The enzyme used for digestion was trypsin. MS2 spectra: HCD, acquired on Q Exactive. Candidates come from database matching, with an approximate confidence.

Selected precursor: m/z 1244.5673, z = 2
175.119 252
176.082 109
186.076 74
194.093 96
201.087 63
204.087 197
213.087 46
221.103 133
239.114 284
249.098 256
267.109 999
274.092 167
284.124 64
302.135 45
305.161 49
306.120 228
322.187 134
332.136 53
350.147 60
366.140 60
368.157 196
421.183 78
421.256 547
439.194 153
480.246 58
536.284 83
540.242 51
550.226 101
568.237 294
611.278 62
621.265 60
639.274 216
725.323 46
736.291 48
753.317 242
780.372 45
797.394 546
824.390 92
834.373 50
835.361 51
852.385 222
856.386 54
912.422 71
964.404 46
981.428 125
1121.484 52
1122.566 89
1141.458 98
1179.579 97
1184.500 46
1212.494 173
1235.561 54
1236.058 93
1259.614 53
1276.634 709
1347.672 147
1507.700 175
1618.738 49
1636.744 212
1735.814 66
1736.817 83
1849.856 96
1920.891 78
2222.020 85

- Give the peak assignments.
  175.119 = y1 | 322.187 = y2 | 421.256 = y3 | 536.284 = y4 | 797.394 = y6 | 912.422 = y7 | 1122.566 = y9 | 1179.579 = y10 | 1276.634 = y11 | 1347.672 = y12 | 1507.700 = y13 | 1636.744 = y14 | 1735.814 = y15 | 1849.856 = y16 | 1920.891 = y17 | 2222.020 = y20 | 267.109 = b2 | 368.157 = b3 | 439.194 = b4 | 568.237 = b5 | 639.274 = b6 | 753.317 = b7 | 852.385 = b8 | 981.428 = b9 | 1141.458 = b10 | 1212.494 = b11 | 305.161 = y2-NH3 | 780.372 = y6-NH3 | 1259.614 = y11-NH3 | 1618.738 = y14-H2O | 249.098 = b2-H2O | 350.147 = b3-H2O | 421.183 = b4-H2O | 550.226 = b5-H2O | 621.265 = b6-H2O | 736.291 = b7-NH3 | 834.373 = b8-H2O | 835.361 = b8-NH3 | 964.404 = b9-NH3 | 239.114 = a2 | 540.242 = a5 | 611.278 = a6 | 725.323 = a7 | 824.390 = a8 | 1184.500 = a11 | 1235.561 = precursor-H2O^2 | 1236.058 = precursor-NH3^2 | 201.087 = AE internal | 284.124 = ETA-H2O internal | 302.135 = ETA internal | 480.246 = PGPLD internal | 1736.817 = y15 M+1

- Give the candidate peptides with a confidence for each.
  HETAEANVEC(cam)APGPLDNFDVFR
Reliability: 99%